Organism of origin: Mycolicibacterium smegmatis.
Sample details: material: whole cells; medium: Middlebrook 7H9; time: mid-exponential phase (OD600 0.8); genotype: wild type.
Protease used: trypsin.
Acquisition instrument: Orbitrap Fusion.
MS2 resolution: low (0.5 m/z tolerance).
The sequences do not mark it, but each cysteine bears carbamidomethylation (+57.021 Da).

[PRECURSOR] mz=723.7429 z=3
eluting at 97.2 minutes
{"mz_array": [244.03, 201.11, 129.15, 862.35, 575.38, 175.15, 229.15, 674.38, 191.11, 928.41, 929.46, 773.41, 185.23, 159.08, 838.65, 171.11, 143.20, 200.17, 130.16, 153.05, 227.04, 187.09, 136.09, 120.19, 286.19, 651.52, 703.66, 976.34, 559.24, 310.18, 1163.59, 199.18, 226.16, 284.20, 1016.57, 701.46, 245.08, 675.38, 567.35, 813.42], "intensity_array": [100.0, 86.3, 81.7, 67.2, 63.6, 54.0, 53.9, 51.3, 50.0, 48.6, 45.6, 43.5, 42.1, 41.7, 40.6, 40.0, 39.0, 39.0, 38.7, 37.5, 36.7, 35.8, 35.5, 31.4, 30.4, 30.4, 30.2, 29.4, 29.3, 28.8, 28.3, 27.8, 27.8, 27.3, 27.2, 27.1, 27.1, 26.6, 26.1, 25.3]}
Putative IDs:
* AFPMGPGFLIDGKPVILTAPK (prob. 90%)
Modified residues: none | Molecular formula: C104H165N23O25S | Mass error: +0.0 ppm | Intensity explained: 38% | Bond coverage: 5 of 20 | From protein: DUF3097 domain-containing protein (MSMEI_2945, I7GAA3) | Residues: 63-83 | Order not fixed by the main ion series: A1-F2, P3-M4, G5-K13, P14-T18, P20-K21
Peak labels: 120.19: Imm-F, 129.15: y1-H2O+, 191.11: a2+, 201.11: b2-H2O+, 226.16: y2-H2O+, 244.03: y2+, 575.38: y17+++, 838.65: y8+, 862.35: y17++, 928.41: b18++, 976.34: y19++